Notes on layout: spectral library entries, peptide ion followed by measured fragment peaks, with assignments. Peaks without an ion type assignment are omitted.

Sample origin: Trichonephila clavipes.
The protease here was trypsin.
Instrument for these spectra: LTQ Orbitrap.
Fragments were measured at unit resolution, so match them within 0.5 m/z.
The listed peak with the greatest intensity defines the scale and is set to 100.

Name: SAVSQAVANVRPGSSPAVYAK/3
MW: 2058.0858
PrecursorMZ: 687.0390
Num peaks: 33
258.08 3 b3
473.23 6 b5
526.16 12 b6-H2O
533.73 14 b11-H2O^2+ or b11-NH3^2+
542.47 64 b11^2+
544.38 15 b6
567.05 54 y11^2+
572.53 4 y17^3+
601.46 8 y18^3+
616.31 22 y12^2+
625.32 10 b7-H2O
628.80 12 y19-NH3^3+ or y19-H2O^3+
634.55 36 y19^3+
643.31 13 b7
648.54 2 y6
673.67 44 y13^2+
696.23 5 b8-H2O
709.16 61 y14^2+
714.44 10 b8
758.41 42 y15^2+
793.91 42 y16^2+
810.28 4 b9-H2O
828.29 12 b9
901.83 100 y18^2+
909.46 2 b10-H2O
910.46 4 b10-NH3
927.49 20 b10
976.54 90 y10
1083.67 11 b11
1084.71 3 b11 isotope
1678.92 2 b18
1714.86 34 y17
1900.87 23 y19
Estimated probability: 0.99